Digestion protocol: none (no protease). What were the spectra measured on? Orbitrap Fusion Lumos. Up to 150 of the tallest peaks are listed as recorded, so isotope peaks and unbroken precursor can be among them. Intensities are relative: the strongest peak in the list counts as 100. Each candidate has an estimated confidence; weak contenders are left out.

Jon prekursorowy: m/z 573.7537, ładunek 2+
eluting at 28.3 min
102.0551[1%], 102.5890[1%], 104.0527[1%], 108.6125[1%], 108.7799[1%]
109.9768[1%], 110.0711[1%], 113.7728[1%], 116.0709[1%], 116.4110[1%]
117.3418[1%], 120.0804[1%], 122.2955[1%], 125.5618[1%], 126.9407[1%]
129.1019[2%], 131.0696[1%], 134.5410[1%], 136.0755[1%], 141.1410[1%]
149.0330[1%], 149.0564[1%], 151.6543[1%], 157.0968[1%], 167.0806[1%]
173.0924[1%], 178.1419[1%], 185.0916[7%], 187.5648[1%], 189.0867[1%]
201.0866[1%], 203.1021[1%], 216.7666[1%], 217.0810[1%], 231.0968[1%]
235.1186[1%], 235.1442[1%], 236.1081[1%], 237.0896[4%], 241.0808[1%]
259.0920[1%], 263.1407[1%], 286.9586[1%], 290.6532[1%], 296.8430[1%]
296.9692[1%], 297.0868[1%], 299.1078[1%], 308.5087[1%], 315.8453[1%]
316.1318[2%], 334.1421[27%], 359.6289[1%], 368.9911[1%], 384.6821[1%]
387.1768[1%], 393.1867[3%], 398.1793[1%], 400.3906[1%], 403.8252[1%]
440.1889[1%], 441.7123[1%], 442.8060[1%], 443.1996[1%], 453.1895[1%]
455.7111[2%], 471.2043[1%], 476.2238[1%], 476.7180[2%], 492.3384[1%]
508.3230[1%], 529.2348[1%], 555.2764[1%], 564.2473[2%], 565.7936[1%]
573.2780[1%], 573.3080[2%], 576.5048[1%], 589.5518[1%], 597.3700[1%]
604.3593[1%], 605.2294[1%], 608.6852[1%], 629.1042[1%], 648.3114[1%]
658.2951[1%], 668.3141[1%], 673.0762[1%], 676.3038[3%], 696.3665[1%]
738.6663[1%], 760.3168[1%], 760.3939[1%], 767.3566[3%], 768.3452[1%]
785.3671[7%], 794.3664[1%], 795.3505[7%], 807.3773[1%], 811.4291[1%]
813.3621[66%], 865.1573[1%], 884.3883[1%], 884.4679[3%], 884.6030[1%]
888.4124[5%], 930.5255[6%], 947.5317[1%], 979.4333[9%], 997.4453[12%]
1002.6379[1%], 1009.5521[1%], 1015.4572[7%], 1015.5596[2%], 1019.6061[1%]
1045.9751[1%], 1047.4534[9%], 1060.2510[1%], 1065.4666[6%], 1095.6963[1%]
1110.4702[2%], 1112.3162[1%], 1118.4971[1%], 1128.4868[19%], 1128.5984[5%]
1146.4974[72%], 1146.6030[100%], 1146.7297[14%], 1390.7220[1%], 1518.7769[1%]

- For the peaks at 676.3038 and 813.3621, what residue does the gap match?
  For a gap of 137.0583, the match is histidine (H), with residue mass 137.0589.

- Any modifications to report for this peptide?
  None.

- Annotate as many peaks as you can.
  a1 (102.0551), imm. M (104.0527), imm. H (110.0711), imm. F (120.0804), a2 (231.0968), y2 (237.0896), b2-H2O (241.0808), b2 (259.0920), y3-H2O (316.1318), y3 (334.1421), b6-H2O²⁺ (398.1793), y4-H2O (453.1895), b7²⁺ (455.7111), y4 (471.2043), b4 (529.2348), int(NRFH) (555.2764), a5 (648.3114), b5-H2O (658.2951), b5 (676.3038), a6 (785.3671), b6-H2O (795.3505), b6 (813.3621), y7 (888.4124), b8-H2O (979.4333), b8 (997.4453), parent (1146.4974)

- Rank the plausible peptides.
  EENRFHPSM
Certainty: 0.99

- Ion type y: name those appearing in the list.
  y2, y3, y4 and y7.

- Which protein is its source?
  mRNA-capping enzyme (RNGTT, O60942), residues 41 to 49.

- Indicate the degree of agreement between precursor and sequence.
  Compared with the calculated m/z (573.7535), the error amounts to +0.4 ppm.

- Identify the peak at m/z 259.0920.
  The annotation at m/z 259.0920 is b2, which stands for the first 2 residues (EE), charge 1+.